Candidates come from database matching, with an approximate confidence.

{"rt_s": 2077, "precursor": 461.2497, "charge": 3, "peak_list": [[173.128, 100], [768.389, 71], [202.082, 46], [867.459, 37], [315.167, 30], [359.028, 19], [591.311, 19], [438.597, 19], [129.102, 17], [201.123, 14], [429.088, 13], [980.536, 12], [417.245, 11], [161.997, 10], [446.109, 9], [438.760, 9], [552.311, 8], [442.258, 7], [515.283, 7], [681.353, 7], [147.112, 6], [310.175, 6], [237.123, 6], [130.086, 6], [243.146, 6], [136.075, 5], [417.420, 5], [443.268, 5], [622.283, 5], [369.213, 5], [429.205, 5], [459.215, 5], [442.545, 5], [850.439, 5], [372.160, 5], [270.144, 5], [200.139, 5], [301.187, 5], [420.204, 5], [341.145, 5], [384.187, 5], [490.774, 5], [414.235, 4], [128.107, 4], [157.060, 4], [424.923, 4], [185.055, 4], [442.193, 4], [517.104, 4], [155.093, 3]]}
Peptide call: TVSNLVSENKYK, probability 0.99
Modifications: none | Molecular formula: C60H100N16O21 | Explained intensity: 70% | Backbone bonds with an ion: 8 of 11 | Source protein: Nebulin (Neb, A0A571BF58)
Assignments:
- y1-18, 129.10
- y1-17, 130.09
- imm Y, 136.08
- y1, 147.11
- a2, 173.13
- b2, 201.12
- internal-SN, 202.08
- internal-NK, 243.15
- b3-18, 270.14
- y2, 310.18
- internal-SNL, 315.17
- b4-18, 384.19
- internal-VSNL, 414.24
- internal-SENK, 459.22
- y8(2+), 490.77
- b5, 515.28
- y4, 552.31
- y10(2+), 591.31
- y5, 681.35
- y6, 768.39
- y7-17, 850.44
- y7, 867.46
- y8, 980.54

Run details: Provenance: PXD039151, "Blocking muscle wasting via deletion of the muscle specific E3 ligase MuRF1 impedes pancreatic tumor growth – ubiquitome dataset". In terms of species, the sample is from Mus musculus. Sample conditions: material: tibialis anterior muscle (pooled); extract: diGly (K-ε-GG) ubiquitin remnant peptide enrichment. The enzyme used for digestion was trypsin. MS instrument: Orbitrap Fusion Lumos | fragmentation: HCD.